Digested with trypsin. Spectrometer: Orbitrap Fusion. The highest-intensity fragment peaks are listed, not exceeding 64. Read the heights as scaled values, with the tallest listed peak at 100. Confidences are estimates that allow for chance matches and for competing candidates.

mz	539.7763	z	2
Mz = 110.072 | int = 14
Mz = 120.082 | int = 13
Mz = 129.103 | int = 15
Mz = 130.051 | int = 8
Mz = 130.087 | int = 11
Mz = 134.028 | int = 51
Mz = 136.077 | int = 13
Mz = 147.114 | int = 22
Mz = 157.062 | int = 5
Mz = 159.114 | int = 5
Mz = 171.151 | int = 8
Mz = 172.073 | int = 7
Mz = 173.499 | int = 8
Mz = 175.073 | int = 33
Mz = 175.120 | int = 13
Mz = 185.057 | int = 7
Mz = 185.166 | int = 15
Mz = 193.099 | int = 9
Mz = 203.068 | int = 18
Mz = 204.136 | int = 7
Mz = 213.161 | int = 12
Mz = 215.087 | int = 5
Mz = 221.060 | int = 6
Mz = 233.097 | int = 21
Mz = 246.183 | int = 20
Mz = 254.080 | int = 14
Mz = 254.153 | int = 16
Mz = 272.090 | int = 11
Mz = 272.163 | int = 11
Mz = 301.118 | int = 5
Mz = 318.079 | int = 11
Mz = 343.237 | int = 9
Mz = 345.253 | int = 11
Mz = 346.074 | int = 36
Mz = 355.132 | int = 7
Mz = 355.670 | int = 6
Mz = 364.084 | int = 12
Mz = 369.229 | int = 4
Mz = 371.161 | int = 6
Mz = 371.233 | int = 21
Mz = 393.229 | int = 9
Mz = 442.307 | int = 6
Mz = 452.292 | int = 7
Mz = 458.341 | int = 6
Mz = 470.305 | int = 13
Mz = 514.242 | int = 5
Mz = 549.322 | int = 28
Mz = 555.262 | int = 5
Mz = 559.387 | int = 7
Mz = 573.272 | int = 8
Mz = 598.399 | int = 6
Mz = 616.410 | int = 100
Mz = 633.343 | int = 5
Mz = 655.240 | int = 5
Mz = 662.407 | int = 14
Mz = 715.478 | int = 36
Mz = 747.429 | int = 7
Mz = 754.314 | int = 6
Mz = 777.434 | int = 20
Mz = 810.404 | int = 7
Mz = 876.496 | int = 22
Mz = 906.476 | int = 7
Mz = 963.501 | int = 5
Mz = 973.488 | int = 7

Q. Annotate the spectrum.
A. 147.114 (y1), 246.183 (y2), 345.253 (y3), 458.341 (y4), 559.387 (y5), 616.410 (y6), 715.478 (y7), 876.496 (y8), 203.068 (b2), 364.084 (b3), 129.103 (y1-H2O), 130.087 (y1-NH3), 598.399 (y6-H2O), 185.057 (b2-H2O), 346.074 (b3-H2O), 175.073 (a2), 185.166 (internal-LV-CO), 213.161 (internal-LV), 254.153 (internal-GTL-H2O), 272.163 (internal-GTL), 371.233 (internal-VGTL)

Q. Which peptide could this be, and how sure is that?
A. DSC[Carboxymethyl]VGTLVVK
Certainty: 0.99
Alternatives: -